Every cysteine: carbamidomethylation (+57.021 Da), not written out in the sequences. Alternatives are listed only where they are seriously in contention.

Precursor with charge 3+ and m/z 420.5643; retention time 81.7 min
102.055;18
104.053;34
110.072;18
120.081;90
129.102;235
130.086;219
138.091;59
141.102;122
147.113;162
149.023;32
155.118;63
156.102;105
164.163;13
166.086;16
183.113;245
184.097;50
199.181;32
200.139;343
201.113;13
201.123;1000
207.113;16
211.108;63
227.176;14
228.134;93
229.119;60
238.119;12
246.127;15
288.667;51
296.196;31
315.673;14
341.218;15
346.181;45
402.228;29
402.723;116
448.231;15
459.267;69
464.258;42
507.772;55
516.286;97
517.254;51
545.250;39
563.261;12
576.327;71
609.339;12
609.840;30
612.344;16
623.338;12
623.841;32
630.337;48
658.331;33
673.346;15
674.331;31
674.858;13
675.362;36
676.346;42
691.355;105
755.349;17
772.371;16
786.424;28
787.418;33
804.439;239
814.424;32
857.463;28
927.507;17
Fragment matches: 147.113 = y1 +K; 576.327 = y4 +RCI; 288.667 = y4++; 691.355 = y5 +D; 346.181 = y5++; 804.439 = y6 +L; 402.723 = y6++; 459.267 = y7++ +L; 516.286 = y8++ +N; 229.119 = b2 +DL; 129.102 = y1-H2O; 130.086 = y1-NH3; 673.346 = y5-H2O; 674.331 = y5-NH3; 786.424 = y6-H2O; 787.418 = y6-NH3; 507.772 = y8-NH3++; 211.108 = b2-H2O; 201.123 = a2; 630.337 = prec++; 199.181 = LL-CO internal; 200.139 = LN-CO internal; 227.176 = LL internal; 228.134 = LN internal; 341.218 = LNL internal; 545.250 = LDRC internal
Putative peptide: DLNLLDRCIK, 99%
Modifications: only the fixed ones; Molecular formula: C53H94N16O17S; Monoisotopic mass: 1258.6704 Da; Precursor error: +0.6 ppm; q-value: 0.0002; Protein match: Lanosterol 14-alpha demethylase (Cyp51a1, Q8K0C4); Protein's organism: Mus musculus; Stretches of unproven order: D1-L2, R7-I9

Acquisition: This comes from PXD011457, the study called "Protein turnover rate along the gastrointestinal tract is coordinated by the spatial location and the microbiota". Sample organism: Mus musculus. Experimental condition: fraction: SAX fraction pH 11. Protein digestion was performed with trypsin. Fragmentation was carried out by HCD.